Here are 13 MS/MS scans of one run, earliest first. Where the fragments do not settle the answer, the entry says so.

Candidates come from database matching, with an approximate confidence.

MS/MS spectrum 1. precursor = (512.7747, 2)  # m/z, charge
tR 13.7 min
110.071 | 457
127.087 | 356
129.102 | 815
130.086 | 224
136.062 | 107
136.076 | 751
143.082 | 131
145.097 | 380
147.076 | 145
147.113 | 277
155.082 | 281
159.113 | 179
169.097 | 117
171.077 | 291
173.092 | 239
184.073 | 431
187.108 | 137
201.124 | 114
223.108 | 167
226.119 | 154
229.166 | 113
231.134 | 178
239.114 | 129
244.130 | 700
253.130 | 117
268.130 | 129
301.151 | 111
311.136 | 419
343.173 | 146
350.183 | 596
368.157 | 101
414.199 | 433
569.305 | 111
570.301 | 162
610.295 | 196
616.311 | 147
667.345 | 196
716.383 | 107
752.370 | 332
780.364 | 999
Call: unassigned

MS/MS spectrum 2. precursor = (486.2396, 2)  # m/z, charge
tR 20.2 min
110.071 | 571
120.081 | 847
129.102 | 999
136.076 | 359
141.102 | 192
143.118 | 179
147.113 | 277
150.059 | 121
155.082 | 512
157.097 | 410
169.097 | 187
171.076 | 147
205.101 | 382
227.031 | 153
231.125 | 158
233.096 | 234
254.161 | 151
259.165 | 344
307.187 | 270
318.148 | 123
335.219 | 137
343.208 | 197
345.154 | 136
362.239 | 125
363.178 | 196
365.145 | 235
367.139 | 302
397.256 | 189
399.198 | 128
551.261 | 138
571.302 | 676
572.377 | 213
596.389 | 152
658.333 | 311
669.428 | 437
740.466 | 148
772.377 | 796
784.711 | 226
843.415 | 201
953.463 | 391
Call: QANSPRPAM
Confidence: high, 99%
Other candidates: none
What each peak is:
110.071 | 571 (unknown)
120.081 | 847 (unknown)
129.102 | 999 (unknown)
136.076 | 359 (unknown)
141.102 | 192 (unknown)
143.118 | 179 (unknown)
147.113 | 277 (unknown)
150.059 | 121 (y1)
155.082 | 512 (unknown)
157.097 | 410 (unknown)
169.097 | 187 (unknown)
171.076 | 147 (unknown)
205.101 | 382 (unknown)
227.031 | 153 (unknown)
231.125 | 158 (unknown)
233.096 | 234 (unknown)
254.161 | 151 (unknown)
259.165 | 344 (unknown)
307.187 | 270 (unknown)
318.148 | 123 (y3)
335.219 | 137 (unknown)
343.208 | 197 (unknown)
345.154 | 136 (unknown)
362.239 | 125 (unknown)
363.178 | 196 (unknown)
365.145 | 235 (unknown)
367.139 | 302 (unknown)
397.256 | 189 (unknown)
399.198 | 128 (unknown)
551.261 | 138 (unknown)
571.302 | 676 (y5)
572.377 | 213 (unknown)
596.389 | 152 (unknown)
658.333 | 311 (y6)
669.428 | 437 (unknown)
740.466 | 148 (unknown)
772.377 | 796 (y7)
784.711 | 226 (unknown)
843.415 | 201 (y8)
953.463 | 391 (unknown)
Probably mixed in: TMAPPIKSK (2+), giving y1 (147.113), b2 (233.096), y3 (362.239), y5 (572.377), y6 (669.428), y7 (740.466)

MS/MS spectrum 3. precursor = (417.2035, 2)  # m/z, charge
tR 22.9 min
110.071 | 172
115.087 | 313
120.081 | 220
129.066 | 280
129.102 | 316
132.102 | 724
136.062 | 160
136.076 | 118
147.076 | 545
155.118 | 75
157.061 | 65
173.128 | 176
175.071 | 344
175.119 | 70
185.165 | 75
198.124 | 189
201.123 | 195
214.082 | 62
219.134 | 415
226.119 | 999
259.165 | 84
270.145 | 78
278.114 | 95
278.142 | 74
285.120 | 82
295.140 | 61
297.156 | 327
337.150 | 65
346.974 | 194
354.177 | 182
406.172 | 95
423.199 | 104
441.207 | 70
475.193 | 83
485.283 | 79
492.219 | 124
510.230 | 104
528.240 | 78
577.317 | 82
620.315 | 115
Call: SSPQAGSSL
Confidence: fairly high, 85%
Other candidates: none
What each peak is:
110.071 | 172 (unknown)
115.087 | 313 (unknown)
120.081 | 220 (unknown)
129.066 | 280 (unknown)
129.102 | 316 (unknown)
132.102 | 724 (y1)
136.062 | 160 (unknown)
136.076 | 118 (unknown)
147.076 | 545 (a2)
155.118 | 75 (unknown)
157.061 | 65 (b2-H2O)
173.128 | 176 (unknown)
175.071 | 344 (b2)
175.119 | 70 (unknown)
185.165 | 75 (unknown)
198.124 | 189 (unknown)
201.123 | 195 (y2-H2O)
214.082 | 62 (unknown)
219.134 | 415 (y2)
226.119 | 999 (unknown)
259.165 | 84 (unknown)
270.145 | 78 (unknown)
278.114 | 95 (unknown)
278.142 | 74 (unknown)
285.120 | 82 (unknown)
295.140 | 61 (unknown)
297.156 | 327 (internal PQA)
337.150 | 65 (unknown)
346.974 | 194 (unknown)
354.177 | 182 (internal PQAG)
406.172 | 95 (unknown)
423.199 | 104 (unknown)
441.207 | 70 (internal PQAGS)
475.193 | 83 (unknown)
485.283 | 79 (unknown)
492.219 | 124 (unknown)
510.230 | 104 (b6-H2O)
528.240 | 78 (b6)
577.317 | 82 (unknown)
620.315 | 115 (unknown)

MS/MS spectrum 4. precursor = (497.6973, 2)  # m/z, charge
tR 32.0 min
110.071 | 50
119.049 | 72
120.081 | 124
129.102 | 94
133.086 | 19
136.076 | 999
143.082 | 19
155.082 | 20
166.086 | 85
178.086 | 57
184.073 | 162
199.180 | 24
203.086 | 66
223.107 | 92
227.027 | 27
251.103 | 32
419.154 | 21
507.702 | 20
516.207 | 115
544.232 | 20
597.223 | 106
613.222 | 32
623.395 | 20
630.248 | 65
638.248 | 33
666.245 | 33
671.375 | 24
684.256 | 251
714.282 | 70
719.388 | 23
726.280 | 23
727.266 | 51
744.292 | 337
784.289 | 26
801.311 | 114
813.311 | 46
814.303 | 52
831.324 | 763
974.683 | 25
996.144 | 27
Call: unknown

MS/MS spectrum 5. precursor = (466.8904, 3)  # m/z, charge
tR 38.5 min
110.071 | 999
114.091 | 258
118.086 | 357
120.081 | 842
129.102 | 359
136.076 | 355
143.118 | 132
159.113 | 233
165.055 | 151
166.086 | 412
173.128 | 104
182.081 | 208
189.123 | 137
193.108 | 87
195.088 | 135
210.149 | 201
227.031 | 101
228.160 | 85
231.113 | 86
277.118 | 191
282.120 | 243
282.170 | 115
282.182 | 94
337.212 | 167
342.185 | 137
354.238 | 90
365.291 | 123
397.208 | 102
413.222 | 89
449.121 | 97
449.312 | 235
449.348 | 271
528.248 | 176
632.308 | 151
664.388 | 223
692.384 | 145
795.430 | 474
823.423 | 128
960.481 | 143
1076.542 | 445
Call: SGHMEVLRGHEF
Confidence: low, 50%
Other candidates: none
What each peak is:
110.071 | 999 (imm(H))
114.091 | 258 (unknown)
118.086 | 357 (unknown)
120.081 | 842 (imm(F))
129.102 | 359 (unknown)
136.076 | 355 (unknown)
143.118 | 132 (unknown)
159.113 | 233 (unknown)
165.055 | 151 (unknown)
166.086 | 412 (y1)
173.128 | 104 (unknown)
182.081 | 208 (unknown)
189.123 | 137 (unknown)
193.108 | 87 (unknown)
195.088 | 135 (unknown)
210.149 | 201 (unknown)
227.031 | 101 (unknown)
228.160 | 85 (unknown)
231.113 | 86 (unknown)
277.118 | 191 (y2-H2O)
282.120 | 243 (b3)
282.170 | 115 (unknown)
282.182 | 94 (unknown)
337.212 | 167 (unknown)
342.185 | 137 (unknown)
354.238 | 90 (unknown)
365.291 | 123 (unknown)
397.208 | 102 (unknown)
413.222 | 89 (unknown)
449.121 | 97 (unknown)
449.312 | 235 (unknown)
449.348 | 271 (unknown)
528.248 | 176 (unknown)
632.308 | 151 (unknown)
664.388 | 223 (unknown)
692.384 | 145 (unknown)
795.430 | 474 (unknown)
823.423 | 128 (unknown)
960.481 | 143 (unknown)
1076.542 | 445 (unknown)

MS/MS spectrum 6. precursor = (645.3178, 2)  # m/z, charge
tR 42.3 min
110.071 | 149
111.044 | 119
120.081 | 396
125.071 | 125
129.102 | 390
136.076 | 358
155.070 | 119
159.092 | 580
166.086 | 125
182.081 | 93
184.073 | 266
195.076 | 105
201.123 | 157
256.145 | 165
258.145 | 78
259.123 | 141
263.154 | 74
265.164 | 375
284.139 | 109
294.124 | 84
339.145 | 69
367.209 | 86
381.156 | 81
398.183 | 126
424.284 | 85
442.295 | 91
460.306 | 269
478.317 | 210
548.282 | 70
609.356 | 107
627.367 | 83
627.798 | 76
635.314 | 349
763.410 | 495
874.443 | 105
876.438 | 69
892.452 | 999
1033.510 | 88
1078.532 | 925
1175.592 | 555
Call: NPWEKSRPEF
Confidence: high, 98%
Other candidates: none
What each peak is:
110.071 | 149 (unknown)
111.044 | 119 (unknown)
120.081 | 396 (imm(F))
125.071 | 125 (unknown)
129.102 | 390 (unknown)
136.076 | 358 (unknown)
155.070 | 119 (unknown)
159.092 | 580 (imm(W))
166.086 | 125 (y1)
182.081 | 93 (unknown)
184.073 | 266 (unknown)
195.076 | 105 (b2-NH3)
201.123 | 157 (unknown)
256.145 | 165 (internal PW-CO)
258.145 | 78 (internal EK)
259.123 | 141 (unknown)
263.154 | 74 (unknown)
265.164 | 375 (unknown)
284.139 | 109 (internal PW)
294.124 | 84 (unknown)
339.145 | 69 (unknown)
367.209 | 86 (unknown)
381.156 | 81 (b3-NH3)
398.183 | 126 (b3)
424.284 | 85 (unknown)
442.295 | 91 (unknown)
460.306 | 269 (unknown)
478.317 | 210 (unknown)
548.282 | 70 (y4)
609.356 | 107 (unknown)
627.367 | 83 (unknown)
627.798 | 76 (unknown)
635.314 | 349 (y5)
763.410 | 495 (y6)
874.443 | 105 (y7-H2O)
876.438 | 69 (unknown)
892.452 | 999 (y7)
1033.510 | 88 (unknown)
1078.532 | 925 (y8)
1175.592 | 555 (y9)

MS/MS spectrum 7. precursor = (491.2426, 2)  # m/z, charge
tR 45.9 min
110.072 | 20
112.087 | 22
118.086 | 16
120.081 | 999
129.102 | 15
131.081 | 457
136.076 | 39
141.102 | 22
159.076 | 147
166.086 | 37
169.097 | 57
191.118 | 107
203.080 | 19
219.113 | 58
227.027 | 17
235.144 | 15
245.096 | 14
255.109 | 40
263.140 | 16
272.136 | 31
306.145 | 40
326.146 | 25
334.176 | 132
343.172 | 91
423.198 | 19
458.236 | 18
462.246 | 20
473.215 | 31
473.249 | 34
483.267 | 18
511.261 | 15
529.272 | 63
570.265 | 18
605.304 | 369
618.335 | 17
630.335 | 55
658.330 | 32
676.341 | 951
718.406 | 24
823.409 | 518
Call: SAFADRPAF
Confidence: fairly high, 95%
Other candidates: none
What each peak is:
110.072 | 20 (unknown)
112.087 | 22 (imm(R-NH3))
118.086 | 16 (unknown)
120.081 | 999 (imm(F))
129.102 | 15 (unknown)
131.081 | 457 (a2)
136.076 | 39 (unknown)
141.102 | 22 (internal PA-CO)
159.076 | 147 (b2)
166.086 | 37 (y1)
169.097 | 57 (internal PA)
191.118 | 107 (unknown)
203.080 | 19 (unknown)
219.113 | 58 (y2-H2O)
227.027 | 17 (unknown)
235.144 | 15 (unknown)
245.096 | 14 (unknown)
255.109 | 40 (unknown)
263.140 | 16 (unknown)
272.136 | 31 (internal DR)
306.145 | 40 (b3)
326.146 | 25 (unknown)
334.176 | 132 (y3)
343.172 | 91 (internal ADR)
423.198 | 19 (unknown)
458.236 | 18 (unknown)
462.246 | 20 (unknown)
473.215 | 31 (unknown)
473.249 | 34 (y4-NH3)
483.267 | 18 (unknown)
511.261 | 15 (unknown)
529.272 | 63 (unknown)
570.265 | 18 (unknown)
605.304 | 369 (y5)
618.335 | 17 (unknown)
630.335 | 55 (unknown)
658.330 | 32 (y6-H2O)
676.341 | 951 (y6)
718.406 | 24 (unknown)
823.409 | 518 (y7)

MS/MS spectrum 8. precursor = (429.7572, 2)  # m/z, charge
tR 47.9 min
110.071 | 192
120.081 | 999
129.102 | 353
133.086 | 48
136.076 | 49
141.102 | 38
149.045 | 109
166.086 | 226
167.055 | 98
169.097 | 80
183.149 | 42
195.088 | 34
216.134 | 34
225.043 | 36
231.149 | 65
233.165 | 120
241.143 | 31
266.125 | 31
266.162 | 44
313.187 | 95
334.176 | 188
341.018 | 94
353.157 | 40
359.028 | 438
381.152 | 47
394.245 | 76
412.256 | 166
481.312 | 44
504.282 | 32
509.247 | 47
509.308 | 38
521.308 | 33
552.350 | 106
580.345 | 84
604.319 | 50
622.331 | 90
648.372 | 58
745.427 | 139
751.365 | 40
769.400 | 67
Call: LPSKVPAF
Confidence: low, 50%
Other candidates: LAQLVPFA - very low, 20%
More than one sequence is compatible with the scan.
What each peak is (top candidate):
110.071 | 192 (unknown)
120.081 | 999 (imm(F))
129.102 | 353 (unknown)
133.086 | 48 (unknown)
136.076 | 49 (unknown)
141.102 | 38 (unknown)
149.045 | 109 (unknown)
166.086 | 226 (y1)
167.055 | 98 (unknown)
169.097 | 80 (unknown)
183.149 | 42 (a2)
195.088 | 34 (unknown)
216.134 | 34 (unknown)
225.043 | 36 (unknown)
231.149 | 65 (unknown)
233.165 | 120 (unknown)
241.143 | 31 (unknown)
266.125 | 31 (unknown)
266.162 | 44 (unknown)
313.187 | 95 (internal PSK)
334.176 | 188 (y3)
341.018 | 94 (unknown)
353.157 | 40 (unknown)
359.028 | 438 (unknown)
381.152 | 47 (unknown)
394.245 | 76 (unknown)
412.256 | 166 (internal PSKV)
481.312 | 44 (unknown)
504.282 | 32 (unknown)
509.247 | 47 (unknown)
509.308 | 38 (internal PSKVP)
521.308 | 33 (unknown)
552.350 | 106 (unknown)
580.345 | 84 (internal PSKVPA)
604.319 | 50 (unknown)
622.331 | 90 (unknown)
648.372 | 58 (y6)
745.427 | 139 (y7)
751.365 | 40 (unknown)
769.400 | 67 (unknown)

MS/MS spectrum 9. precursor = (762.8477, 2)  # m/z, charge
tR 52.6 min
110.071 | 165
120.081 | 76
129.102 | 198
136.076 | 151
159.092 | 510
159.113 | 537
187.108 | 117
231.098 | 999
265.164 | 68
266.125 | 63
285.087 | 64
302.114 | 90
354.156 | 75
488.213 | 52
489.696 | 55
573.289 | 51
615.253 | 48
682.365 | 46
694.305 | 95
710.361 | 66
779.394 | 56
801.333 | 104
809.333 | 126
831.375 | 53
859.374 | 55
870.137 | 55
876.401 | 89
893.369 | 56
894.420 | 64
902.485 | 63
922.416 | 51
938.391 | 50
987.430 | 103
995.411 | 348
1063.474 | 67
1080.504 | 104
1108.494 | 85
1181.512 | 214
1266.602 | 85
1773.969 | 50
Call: SVWDYAHQHGIPD
Confidence: medium, 70%
Other candidates: none
What each peak is:
110.071 | 165 (imm(H))
120.081 | 76 (unknown)
129.102 | 198 (unknown)
136.076 | 151 (imm(Y))
159.092 | 510 (imm(W))
159.113 | 537 (a2)
187.108 | 117 (b2)
231.098 | 999 (y2)
265.164 | 68 (unknown)
266.125 | 63 (internal HQ)
285.087 | 64 (unknown)
302.114 | 90 (internal WD)
354.156 | 75 (unknown)
488.213 | 52 (b4)
489.696 | 55 (unknown)
573.289 | 51 (unknown)
615.253 | 48 (unknown)
682.365 | 46 (unknown)
694.305 | 95 (unknown)
710.361 | 66 (unknown)
779.394 | 56 (unknown)
801.333 | 104 (unknown)
809.333 | 126 (unknown)
831.375 | 53 (a7)
859.374 | 55 (b7)
870.137 | 55 (unknown)
876.401 | 89 (unknown)
893.369 | 56 (unknown)
894.420 | 64 (unknown)
902.485 | 63 (unknown)
922.416 | 51 (unknown)
938.391 | 50 (unknown)
987.430 | 103 (b8)
995.411 | 348 (unknown)
1063.474 | 67 (unknown)
1080.504 | 104 (unknown)
1108.494 | 85 (unknown)
1181.512 | 214 (b10)
1266.602 | 85 (unknown)
1773.969 | 50 (unknown)

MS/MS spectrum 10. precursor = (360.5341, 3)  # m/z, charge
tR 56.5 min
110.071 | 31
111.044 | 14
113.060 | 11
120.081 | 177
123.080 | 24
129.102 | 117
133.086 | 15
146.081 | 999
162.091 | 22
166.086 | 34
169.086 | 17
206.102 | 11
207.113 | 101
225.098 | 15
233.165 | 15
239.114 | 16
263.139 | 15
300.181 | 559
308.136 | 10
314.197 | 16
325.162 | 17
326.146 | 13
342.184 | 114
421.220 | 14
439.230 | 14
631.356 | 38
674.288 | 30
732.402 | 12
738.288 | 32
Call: SFITHSLKF
Confidence: medium, 65%
Other candidates: none
What each peak is:
110.071 | 31 (imm(H))
111.044 | 14 (unknown)
113.060 | 11 (unknown)
120.081 | 177 (imm(F))
123.080 | 24 (unknown)
129.102 | 117 (unknown)
133.086 | 15 (unknown)
146.081 | 999 (unknown)
162.091 | 22 (unknown)
166.086 | 34 (y1)
169.086 | 17 (unknown)
206.102 | 11 (unknown)
207.113 | 101 (a2)
225.098 | 15 (unknown)
233.165 | 15 (unknown)
239.114 | 16 (unknown)
263.139 | 15 (unknown)
300.181 | 559 (unknown)
308.136 | 10 (unknown)
314.197 | 16 (unknown)
325.162 | 17 (unknown)
326.146 | 13 (unknown)
342.184 | 114 (unknown)
421.220 | 14 (unknown)
439.230 | 14 (unknown)
631.356 | 38 (y5)
674.288 | 30 (unknown)
732.402 | 12 (y6)
738.288 | 32 (unknown)

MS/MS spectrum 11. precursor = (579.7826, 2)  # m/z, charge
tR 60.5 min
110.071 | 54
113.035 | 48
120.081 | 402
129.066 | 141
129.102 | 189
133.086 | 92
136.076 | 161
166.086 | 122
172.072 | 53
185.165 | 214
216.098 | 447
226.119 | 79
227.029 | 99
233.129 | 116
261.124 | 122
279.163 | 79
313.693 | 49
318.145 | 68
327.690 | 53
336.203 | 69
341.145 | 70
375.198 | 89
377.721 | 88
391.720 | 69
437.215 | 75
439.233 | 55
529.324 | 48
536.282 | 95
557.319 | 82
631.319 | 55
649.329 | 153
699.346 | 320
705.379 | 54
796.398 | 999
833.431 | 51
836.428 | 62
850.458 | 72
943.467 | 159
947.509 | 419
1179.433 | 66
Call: TNFPYVRDF
Confidence: high, 99%
Other candidates: none
What each peak is:
110.071 | 54 (unknown)
113.035 | 48 (unknown)
120.081 | 402 (imm(F))
129.066 | 141 (unknown)
129.102 | 189 (unknown)
133.086 | 92 (unknown)
136.076 | 161 (imm(Y))
166.086 | 122 (y1)
172.072 | 53 (unknown)
185.165 | 214 (unknown)
216.098 | 447 (b2)
226.119 | 79 (unknown)
227.029 | 99 (unknown)
233.129 | 116 (internal PY-CO)
261.124 | 122 (internal PY)
279.163 | 79 (unknown)
313.693 | 49 (unknown)
318.145 | 68 (unknown)
327.690 | 53 (unknown)
336.203 | 69 (unknown)
341.145 | 70 (unknown)
375.198 | 89 (unknown)
377.721 | 88 (unknown)
391.720 | 69 (unknown)
437.215 | 75 (y3)
439.233 | 55 (unknown)
529.324 | 48 (unknown)
536.282 | 95 (y4)
557.319 | 82 (unknown)
631.319 | 55 (internal PYVRD)
649.329 | 153 (unknown)
699.346 | 320 (y5)
705.379 | 54 (unknown)
796.398 | 999 (y6)
833.431 | 51 (unknown)
836.428 | 62 (unknown)
850.458 | 72 (unknown)
943.467 | 159 (y7)
947.509 | 419 (unknown)
1179.433 | 66 (unknown)

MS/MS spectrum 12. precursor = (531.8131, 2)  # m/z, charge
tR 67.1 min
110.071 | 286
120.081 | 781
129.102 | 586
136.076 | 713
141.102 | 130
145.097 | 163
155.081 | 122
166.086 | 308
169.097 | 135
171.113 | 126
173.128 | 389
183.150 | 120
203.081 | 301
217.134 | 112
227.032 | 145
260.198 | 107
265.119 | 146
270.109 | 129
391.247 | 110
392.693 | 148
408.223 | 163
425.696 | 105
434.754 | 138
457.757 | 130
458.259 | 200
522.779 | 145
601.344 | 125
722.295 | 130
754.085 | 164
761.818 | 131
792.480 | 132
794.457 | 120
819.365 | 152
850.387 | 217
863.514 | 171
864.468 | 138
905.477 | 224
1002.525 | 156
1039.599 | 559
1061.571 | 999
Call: no reliable match

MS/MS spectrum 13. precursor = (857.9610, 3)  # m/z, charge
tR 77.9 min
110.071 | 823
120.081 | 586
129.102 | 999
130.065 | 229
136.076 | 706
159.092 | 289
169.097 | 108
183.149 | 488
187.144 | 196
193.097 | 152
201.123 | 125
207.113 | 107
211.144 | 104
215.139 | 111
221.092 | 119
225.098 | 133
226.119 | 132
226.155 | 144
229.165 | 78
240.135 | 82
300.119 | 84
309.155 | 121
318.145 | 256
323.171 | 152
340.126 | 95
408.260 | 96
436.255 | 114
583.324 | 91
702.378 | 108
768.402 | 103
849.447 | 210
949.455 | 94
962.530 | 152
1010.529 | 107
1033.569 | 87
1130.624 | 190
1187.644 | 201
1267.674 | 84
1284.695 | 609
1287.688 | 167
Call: not identified

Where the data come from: Taxon: Homo sapiens. Sample conditions: material: lung tumor tissue; clinical group: non-small cell lung carcinoma; extract: MHC class I immunoprecipitation (W6/32), eluted peptides. No enzymatic digestion preceded the measurement of these peptides. The instrument was orbitrap.